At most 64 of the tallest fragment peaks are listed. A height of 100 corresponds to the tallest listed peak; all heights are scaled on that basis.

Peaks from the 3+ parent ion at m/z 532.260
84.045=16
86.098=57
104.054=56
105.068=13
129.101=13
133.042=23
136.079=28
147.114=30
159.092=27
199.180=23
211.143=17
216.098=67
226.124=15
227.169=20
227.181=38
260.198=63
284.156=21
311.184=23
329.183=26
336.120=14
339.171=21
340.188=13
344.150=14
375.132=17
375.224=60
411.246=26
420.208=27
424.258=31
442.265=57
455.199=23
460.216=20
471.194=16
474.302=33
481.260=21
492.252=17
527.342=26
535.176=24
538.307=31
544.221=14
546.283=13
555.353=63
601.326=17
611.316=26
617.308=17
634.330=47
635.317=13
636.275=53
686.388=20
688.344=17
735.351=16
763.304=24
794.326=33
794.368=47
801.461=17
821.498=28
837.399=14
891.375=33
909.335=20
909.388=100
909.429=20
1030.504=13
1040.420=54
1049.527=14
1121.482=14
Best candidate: LISQLMDC[Carbamidomethyl]C[Carbamidomethyl]VDIK
Match confidence: 0.99
Modifications: carbamidomethylation on C8 and carbamidomethylation on C9 | Molecular formula: C66H115N17O22S3 | Monoisotopic mass: 1593.7565 Da | From protein: Origin recognition complex subunit 3 (ORC3, Q9UBD5) | Precursor neutral mass: 1593.758 Da
Fragment matches:
84.045: Imm-Q-NH3
86.098: Imm-L/I
104.054: Imm-M
129.101: y1-H2O
133.042: Imm-C(cam)
147.114: y1
199.180: a2
216.098: int SQ
260.198: y2
329.183: int ISQ
375.224: y3
424.258: b4-H2O
442.265: b4
455.199: y7++
555.353: b5
617.308: y5-NH3
634.330: y5
686.388: b6
794.368: y6
891.375: y7-H2O
909.388: y7
1040.420: y8
1121.482: b9

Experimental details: Sample from Homo sapiens. Experimental condition: material: induced pluripotent stem cells; strain: 32R1-P32. Proteins were proteolysed with trypsin. Instrument for these spectra: TripleTOF 5600.